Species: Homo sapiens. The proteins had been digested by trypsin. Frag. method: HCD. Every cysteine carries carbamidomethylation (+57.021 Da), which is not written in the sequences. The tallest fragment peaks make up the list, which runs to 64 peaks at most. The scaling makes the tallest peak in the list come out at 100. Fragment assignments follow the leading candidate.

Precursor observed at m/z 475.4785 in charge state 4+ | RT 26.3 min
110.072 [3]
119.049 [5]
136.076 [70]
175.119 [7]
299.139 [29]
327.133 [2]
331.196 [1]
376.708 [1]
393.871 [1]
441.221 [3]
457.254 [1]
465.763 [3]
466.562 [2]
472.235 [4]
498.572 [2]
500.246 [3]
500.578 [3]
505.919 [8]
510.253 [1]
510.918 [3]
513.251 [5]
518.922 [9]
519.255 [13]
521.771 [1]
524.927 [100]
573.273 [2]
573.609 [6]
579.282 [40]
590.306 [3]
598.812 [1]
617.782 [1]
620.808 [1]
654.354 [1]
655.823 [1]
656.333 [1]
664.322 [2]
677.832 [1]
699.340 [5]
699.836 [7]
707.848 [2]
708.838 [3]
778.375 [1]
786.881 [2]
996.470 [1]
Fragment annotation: [(110.072, "immonium H"), (136.076, "immonium Y"), (175.119, "y1"), (299.139, "a2"), (327.133, "b2"), (457.254, "y7-NH3²⁺"), (465.763, "y7²⁺"), (472.235, "y11³⁺"), (505.919, "y12³⁺"), (521.771, "y8-NH3²⁺"), (524.927, "y13³⁺"), (579.282, "y14³⁺"), (590.306, "y9-NH3²⁺"), (598.812, "y9²⁺"), (655.823, "y10-NH3²⁺"), (699.340, "y11-NH3²⁺"), (699.836, "y11-NH3²⁺ M+1"), (707.848, "y11²⁺"), (778.375, "y13-NH3²⁺"), (786.881, "y13²⁺")]
Interpretation: YYGTSMHERVNRTER
Posterior probability: 0.99
Could also be: none in contention
PTMs: none
Theoretical neutral mass: 1897.8853 Da
Error: -0.2 ppm
Cleavages seen: 7 of 14
Observed mass: 1897.885 Da